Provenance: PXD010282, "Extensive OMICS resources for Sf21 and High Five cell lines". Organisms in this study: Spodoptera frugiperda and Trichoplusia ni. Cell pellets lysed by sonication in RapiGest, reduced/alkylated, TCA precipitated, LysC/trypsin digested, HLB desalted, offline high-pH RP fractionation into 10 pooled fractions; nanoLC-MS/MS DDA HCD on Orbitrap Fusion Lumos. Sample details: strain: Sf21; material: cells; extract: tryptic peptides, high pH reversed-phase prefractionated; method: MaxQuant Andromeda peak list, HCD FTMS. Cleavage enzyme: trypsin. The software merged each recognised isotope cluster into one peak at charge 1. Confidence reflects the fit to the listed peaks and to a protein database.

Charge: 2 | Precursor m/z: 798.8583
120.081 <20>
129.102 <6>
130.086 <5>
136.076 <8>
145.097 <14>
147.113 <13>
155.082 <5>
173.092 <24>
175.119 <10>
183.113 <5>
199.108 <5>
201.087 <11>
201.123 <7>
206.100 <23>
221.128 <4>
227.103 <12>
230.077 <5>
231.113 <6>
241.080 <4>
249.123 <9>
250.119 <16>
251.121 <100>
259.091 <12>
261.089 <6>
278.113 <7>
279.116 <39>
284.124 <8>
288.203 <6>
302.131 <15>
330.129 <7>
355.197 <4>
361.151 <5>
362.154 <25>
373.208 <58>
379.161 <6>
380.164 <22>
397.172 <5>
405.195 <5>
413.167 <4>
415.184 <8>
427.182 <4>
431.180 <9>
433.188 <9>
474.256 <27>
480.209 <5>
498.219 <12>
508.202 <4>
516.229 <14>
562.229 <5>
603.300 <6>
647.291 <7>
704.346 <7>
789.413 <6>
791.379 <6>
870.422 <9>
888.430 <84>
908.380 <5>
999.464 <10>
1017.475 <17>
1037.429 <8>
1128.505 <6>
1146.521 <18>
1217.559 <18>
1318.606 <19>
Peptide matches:
1. MFTAEEPSTETPEK | 99%
Formula: C68H105N15O27S; Monoisotopic mass: 1595.7025 Da; Precursor error: -0.3 ppm; Bonds covered: 11 of 13; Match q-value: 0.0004; Source protein: La-related protein 7 (SFRICE_011495, A0A2H1VCF0); Location: 200-213; Protein's organism: Spodoptera frugiperda; Observed mass: 1595.702 Da; Stretches of unproven order: M1-F2, P12-E13
Annotation:
120.081  immonium F
129.102  y1-H2O
130.086  y1-NH3
145.097  int. TA-CO
147.113  y1
155.082  int. TA-H2O
173.092  int. TA
199.108  int. TP
201.087  int. AE
221.128  int. FT-CO
227.103  int. EP
231.113  int. FT-H2O
241.080  int. EE-H2O
249.123  int. FT
251.121  a2
259.091  int. EE
279.116  b2
330.129  int. AEE
355.197  y3-H2O
362.154  b3-H2O
373.208  y3
380.164  b3
415.184  int. EPST
427.182  int. AEEP
431.180  int. TAEE
433.188  b4-H2O
474.256  y4
516.229  int. PSTET
562.229  b5-H2O
603.300  y5
704.346  y6
791.379  y7
870.422  y8-H2O
888.430  y8
999.464  y9-H2O
1017.475  y9
1128.505  y10-H2O
1146.521  y10
1217.559  y11
1318.606  y12